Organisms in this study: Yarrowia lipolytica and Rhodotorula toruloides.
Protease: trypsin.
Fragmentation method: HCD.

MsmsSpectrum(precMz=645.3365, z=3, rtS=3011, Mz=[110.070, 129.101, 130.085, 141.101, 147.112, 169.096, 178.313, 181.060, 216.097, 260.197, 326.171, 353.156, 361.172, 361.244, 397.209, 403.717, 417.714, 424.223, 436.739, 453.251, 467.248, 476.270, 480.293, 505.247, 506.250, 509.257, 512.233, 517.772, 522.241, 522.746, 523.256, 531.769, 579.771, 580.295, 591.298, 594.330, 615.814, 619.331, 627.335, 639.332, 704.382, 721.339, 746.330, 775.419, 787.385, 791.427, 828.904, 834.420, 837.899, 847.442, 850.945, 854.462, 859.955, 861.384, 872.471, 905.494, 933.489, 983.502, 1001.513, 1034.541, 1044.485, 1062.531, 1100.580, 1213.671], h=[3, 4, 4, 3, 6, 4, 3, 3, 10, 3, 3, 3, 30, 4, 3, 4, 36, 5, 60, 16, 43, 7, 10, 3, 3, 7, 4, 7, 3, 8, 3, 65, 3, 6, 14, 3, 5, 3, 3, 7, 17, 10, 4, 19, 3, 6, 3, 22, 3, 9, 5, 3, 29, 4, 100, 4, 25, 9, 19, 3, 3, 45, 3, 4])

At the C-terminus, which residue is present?
Lysine, K.

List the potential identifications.
- SQHRPDLVEPALDDTLK | 99%

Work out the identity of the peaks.
110.070 [imm(H)]; 129.101 [y_1-H2O]; 130.085 [y_1-NH3]; 141.101 [internal PA-CO]; 147.112 [y_1]; 169.096 [internal PA]; 216.097 [b_2]; 260.197 [y_2]; 326.171 [internal PDL]; 353.156 [b_3]; 361.172 [b_6++]; 361.244 [y_3]; 397.209 [internal VEPA]; 417.714 [b_7++]; 436.739 [y_8++]; 467.248 [b_8++]; 476.270 [y_4]; 506.250 [internal HRPD]; 509.257 [b_4]; 512.233 [internal PALDD]; 523.256 [b_9-NH3++]; 531.769 [b_9++]; 580.295 [b_10++]; 591.298 [y_5]; 615.814 [b_11++]; 639.332 [parent-H2O+++]; 704.382 [y_6]; 721.339 [b_6]; 775.419 [y_7]; 787.385 [b_14++]; 791.427 [y_14++]; 828.904 [b_15-H2O++]; 834.420 [b_7]; 837.899 [b_15++]; 850.945 [y_15-H2O++]; 854.462 [y_8-H2O]; 859.955 [y_15++]; 872.471 [y_8]; 905.494 [a_8]; 933.489 [b_8]; 983.502 [y_9-H2O]; 1001.513 [y_9]; 1034.541 [a_9]; 1062.531 [b_9]; 1100.580 [y_10]; 1213.671 [y_11]

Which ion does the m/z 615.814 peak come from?
m/z 615.814 corresponds to b_11++, i.e. the first 11 residues (SQHRPDLVEPA), charge 2+.